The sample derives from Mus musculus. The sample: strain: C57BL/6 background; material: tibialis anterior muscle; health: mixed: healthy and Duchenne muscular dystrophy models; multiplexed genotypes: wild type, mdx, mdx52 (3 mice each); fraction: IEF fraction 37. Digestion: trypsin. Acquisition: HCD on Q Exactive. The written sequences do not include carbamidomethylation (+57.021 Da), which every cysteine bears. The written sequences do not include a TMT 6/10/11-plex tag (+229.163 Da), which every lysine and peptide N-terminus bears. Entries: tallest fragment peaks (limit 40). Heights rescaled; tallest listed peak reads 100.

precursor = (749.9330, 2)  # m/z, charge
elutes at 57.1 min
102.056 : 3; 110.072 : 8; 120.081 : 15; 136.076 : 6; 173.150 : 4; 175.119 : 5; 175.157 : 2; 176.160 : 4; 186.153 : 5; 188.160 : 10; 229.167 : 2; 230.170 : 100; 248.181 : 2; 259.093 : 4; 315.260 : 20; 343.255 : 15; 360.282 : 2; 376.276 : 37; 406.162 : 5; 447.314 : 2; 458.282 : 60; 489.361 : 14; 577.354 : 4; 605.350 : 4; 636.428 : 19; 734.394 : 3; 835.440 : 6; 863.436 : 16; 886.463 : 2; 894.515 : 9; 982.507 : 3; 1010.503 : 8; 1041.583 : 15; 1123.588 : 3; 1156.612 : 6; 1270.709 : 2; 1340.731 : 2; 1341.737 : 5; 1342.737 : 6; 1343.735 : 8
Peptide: none found